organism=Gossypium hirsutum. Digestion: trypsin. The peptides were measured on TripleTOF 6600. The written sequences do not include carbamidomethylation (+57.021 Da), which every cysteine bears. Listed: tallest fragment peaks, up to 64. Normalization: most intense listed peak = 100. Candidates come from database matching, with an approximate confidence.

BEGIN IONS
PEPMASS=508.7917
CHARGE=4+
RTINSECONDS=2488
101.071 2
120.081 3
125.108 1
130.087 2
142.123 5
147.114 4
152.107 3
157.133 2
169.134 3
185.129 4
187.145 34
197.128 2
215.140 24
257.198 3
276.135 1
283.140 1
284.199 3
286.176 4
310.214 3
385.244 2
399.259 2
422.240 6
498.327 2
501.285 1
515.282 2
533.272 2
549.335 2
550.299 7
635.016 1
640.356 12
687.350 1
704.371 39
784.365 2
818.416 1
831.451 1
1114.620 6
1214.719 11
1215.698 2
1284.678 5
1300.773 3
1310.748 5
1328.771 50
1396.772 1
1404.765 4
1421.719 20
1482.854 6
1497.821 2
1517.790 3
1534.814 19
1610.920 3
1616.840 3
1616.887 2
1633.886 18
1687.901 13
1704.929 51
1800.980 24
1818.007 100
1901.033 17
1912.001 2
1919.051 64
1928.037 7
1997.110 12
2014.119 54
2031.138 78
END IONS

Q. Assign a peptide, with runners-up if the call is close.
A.
1. LTIAVLHRPVNNPGQFQK (high)

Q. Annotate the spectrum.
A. y1+ (147.114) | y3+ (422.240) | y4+ (550.299) | y6+ (704.371) | y7+ (818.416) | y11+ (1284.678) | y12+ (1421.719) | y13+ (1534.814) | y14+ (1633.886) | y15+ (1704.929) | y16+ (1818.007) | y17+ (1919.051) | y17+++ (640.356) | b2+ (215.140) | b4+ (399.259) | b5+ (498.327) | b11+ (1214.719) | b12+ (1328.771) | b14+ (1482.854) | b15+ (1610.920) | y1-NH3+ (130.087) | y4-NH3+ (533.272) | y6-NH3+ (687.350) | y13-NH3+ (1517.790) | y14-NH3+ (1616.887) | y15-NH3+ (1687.901) | y16-NH3+ (1800.980) | y17-H2O+ (1901.033) | b2-H2O+ (197.128) | b3-H2O+ (310.214) | b12-H2O+ (1310.748) | a2+ (187.145) | a12+ (1300.773) | internal-IA-CO (157.133) | internal-IA (185.129) | internal-QF (276.135) | internal-PGQ (283.140) | internal-TIA (286.176) | internal-TIAV (385.244) | immonium Q (101.071) | immonium F (120.081)